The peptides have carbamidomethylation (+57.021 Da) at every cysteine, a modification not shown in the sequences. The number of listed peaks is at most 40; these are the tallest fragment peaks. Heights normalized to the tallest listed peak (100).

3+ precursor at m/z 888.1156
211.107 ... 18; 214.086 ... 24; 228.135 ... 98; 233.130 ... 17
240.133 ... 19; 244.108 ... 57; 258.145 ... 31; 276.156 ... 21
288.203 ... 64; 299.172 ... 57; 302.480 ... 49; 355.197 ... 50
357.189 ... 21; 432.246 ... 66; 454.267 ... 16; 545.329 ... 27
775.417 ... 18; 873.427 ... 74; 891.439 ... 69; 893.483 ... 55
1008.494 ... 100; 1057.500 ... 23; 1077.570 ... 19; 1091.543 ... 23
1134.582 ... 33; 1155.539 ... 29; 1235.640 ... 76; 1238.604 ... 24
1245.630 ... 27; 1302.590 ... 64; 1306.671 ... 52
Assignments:
276.156  y2 +EK
432.246  y4 +GV
545.329  y5 +L
893.483  y8 +GYQ
1008.494  y9 +D
1155.539  y10 +M[Oxidation]
1302.590  y11 +F
258.145  b3 +VGT
1091.543  b11
1238.604  y11-CH4SO
240.133  b3-H2O
299.172  internal QLG
355.197  internal PSVA
454.267  internal PSVAV
Candidate peptides:
  VGTFGGM[Oxidation]KIPSVAVFM[Oxidation]DGYQLGVEK [strong]
Chemical formula: C120H188N28O36S2; Calculated mass: 2661.3182 Da; Precursor mass error: +2.5 ppm; Explained intensity: 44%; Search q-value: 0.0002

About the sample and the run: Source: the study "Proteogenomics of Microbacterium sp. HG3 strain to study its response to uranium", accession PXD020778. Source species: Microbacterium sp. Protein cleavage by trypsin. Source instrument: Q Exactive HF.